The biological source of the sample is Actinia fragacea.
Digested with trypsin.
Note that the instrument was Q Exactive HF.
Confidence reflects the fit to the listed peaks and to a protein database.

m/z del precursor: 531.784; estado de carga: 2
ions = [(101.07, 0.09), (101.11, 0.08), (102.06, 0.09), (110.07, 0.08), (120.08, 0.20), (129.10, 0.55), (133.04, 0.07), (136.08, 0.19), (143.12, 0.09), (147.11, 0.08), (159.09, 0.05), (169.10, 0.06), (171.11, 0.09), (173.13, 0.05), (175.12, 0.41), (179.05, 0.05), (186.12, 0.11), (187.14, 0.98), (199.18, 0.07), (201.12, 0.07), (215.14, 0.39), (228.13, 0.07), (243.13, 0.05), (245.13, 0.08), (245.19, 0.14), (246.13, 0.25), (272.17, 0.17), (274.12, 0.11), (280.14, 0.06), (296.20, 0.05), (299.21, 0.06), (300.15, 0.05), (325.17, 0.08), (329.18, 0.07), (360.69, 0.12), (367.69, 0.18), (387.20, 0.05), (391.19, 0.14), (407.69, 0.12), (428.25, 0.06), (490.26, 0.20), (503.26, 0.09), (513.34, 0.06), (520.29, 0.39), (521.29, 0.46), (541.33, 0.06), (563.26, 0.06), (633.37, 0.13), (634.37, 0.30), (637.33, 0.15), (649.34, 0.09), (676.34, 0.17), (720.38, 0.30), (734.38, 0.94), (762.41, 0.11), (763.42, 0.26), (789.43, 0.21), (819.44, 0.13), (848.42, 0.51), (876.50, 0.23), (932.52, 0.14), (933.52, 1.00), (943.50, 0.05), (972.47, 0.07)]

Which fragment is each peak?
175.12 -> y1 +R; 391.19 -> y3 +TD; 490.26 -> y4 +V; 637.33 -> y5 +F; 734.38 -> y6 +P; 367.69 -> y6^2; 848.42 -> y7 +N; 215.14 -> b2 +TL; 329.18 -> b3 +N; 943.50 -> y8-18; 187.14 -> a2; 120.08 -> imm. F

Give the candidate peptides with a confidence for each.
TLNPFVTDR (0.99)

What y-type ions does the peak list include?
y1, y3, y4, y5, y6 and y7.